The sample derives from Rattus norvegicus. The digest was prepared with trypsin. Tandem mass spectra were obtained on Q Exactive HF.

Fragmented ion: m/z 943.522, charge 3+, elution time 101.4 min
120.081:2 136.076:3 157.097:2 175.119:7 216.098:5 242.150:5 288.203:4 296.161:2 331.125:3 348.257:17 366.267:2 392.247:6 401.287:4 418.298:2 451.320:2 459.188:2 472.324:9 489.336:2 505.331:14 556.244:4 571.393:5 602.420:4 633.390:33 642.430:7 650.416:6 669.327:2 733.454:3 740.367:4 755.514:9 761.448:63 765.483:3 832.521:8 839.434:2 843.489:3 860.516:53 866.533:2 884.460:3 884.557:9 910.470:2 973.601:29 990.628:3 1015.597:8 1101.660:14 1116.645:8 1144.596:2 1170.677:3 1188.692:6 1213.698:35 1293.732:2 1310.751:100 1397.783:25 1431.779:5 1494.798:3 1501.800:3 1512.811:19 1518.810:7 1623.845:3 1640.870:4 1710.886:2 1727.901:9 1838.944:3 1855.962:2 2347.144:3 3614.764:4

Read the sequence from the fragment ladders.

With m/z 943.522 and charge 3+, the precursor has a neutral mass of 2827.544 Da.

y ions, from the C-terminus, starting at water plus a proton (19.018):
y1 175.119: +156.101 = R
y2 288.203: +113.084 = L/I
y3 401.287: +113.084 = L/I
y4 472.324: +71.037 = A
y5 571.393: +99.069 = V
y6 642.430: +71.037 = A
y7 755.514: +113.084 = L/I
y8 884.557: +129.043 = E
y9 1015.597: +131.040 = M
y10 1116.645: +101.048 = T
y11 1213.698: +97.053 = P
y12 1310.751: +97.053 = P
y13 1397.783: +87.032 = S
y14 1512.811: +115.028 = D
y15 1640.870: +128.059 = Q
y16 1727.901: +87.031 = S
y17 1855.962: +128.061 = Q
From: last y ion; to: whole peptide (MH+); difference: 972.59 = a gap (residues unknown)

b ions, from the N-terminus, starting at a proton (1.007):
b1 392.247: +391.240 = S with the terminal +304.21
b2 505.331: +113.084 = L/I
b3 633.390: +128.059 = Q
b4 761.448: +128.058 = Q
b5 860.516: +99.068 = V
b6 973.601: +113.085 = L/I
b7 1101.660: +128.059 = Q
b8 1188.692: +87.032 = S
b10 1431.779: +243.087 = possibly D + Q, or E + N, or G + W
b11 1518.810: +87.031 = S

Match: [TMTpro]-SIQQVLQSQDSPPTMELAVAILR, calculated mass 2827.544 Da. Caveat: nothing in these steps tells L from I.

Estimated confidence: 99%
Fragment annotation:
ion	m/z
y12+	1310.751
b4+	761.448
b5+	860.516
y11+	1213.698
b3+	633.390
b6+	973.601
y13+	1397.783
y14+	1512.811
b7+	1101.660
b2+	505.331
y16+	1727.901
y4+	472.324
y8+	884.557
y7+	755.514
y9+	1015.597
a5+	832.521
y10+	1116.645
y6+	642.430
b11+	1518.810
y1+	175.119
b1+	392.247
b8+	1188.692
y5+	571.393
b10+	1431.779
int(IQ)	242.150
int(QS)	216.098
y15+	1640.870
y3+	401.287
y2+	288.203
int(PPTME)	556.244
a4+	733.454
b8-H2O+	1170.677
int(SQD)	331.125
b5-NH3+	843.489
y17-NH3+	1838.944
y15-NH3+	1623.845
y14-H2O+	1494.798
y16-NH3+	1710.886
y12-NH3+	1293.732
int(PPTMEL)	669.327
int(PPT)	296.161
y17+	1855.962
int(PTME)	459.188